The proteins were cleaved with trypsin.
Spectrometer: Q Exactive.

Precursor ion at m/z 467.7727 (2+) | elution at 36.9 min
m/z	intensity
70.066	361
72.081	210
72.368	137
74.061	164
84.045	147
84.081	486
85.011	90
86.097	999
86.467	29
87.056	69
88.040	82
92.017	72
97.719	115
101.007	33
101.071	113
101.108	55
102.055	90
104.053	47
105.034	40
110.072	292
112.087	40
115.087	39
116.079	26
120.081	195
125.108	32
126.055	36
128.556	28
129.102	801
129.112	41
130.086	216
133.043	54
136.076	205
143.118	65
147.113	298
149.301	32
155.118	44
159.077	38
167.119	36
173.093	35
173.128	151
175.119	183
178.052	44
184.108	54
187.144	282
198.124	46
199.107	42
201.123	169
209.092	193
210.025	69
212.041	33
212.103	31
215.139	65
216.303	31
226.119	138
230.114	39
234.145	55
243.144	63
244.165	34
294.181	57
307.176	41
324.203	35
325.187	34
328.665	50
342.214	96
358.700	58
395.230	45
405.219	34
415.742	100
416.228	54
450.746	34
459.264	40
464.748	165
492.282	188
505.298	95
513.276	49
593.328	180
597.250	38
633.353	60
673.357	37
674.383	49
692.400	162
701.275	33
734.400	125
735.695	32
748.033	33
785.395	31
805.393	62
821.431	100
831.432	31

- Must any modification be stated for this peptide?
  Negative.

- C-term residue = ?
  Lysine, K.

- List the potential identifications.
  NKVTPTFK
ID confidence: high, 99%

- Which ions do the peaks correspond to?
  147.11 is y1; 294.18 is y2; 395.23 is y3; 492.28 is y4; 593.33 is y5; 692.40 is y6; 243.14 is b2; 342.21 is b3; 129.10 is y1-H2O; 130.09 is y1-NH3; 674.38 is y6-H2O; 226.12 is b2-NH3; 324.20 is b3-H2O; 325.19 is b3-NH3; 87.06 is a1; 459.26 is prec-NH3++; 70.07 is imm. P; 72.08 is imm. V; 74.06 is imm. T; 84.08 is imm. K-NH3; 101.11 is imm. K; 120.08 is imm. F

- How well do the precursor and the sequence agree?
  Taking 467.7715 as the calculated m/z, the error equals +2.7 ppm.

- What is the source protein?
  Arginine kinase 1 (Argk1, P48610), residues 40 to 47; it is shared, with other genes numbering 1.

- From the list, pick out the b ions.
  b2 and b3.

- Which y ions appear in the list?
  y1, y2, y3, y4, y5 and y6.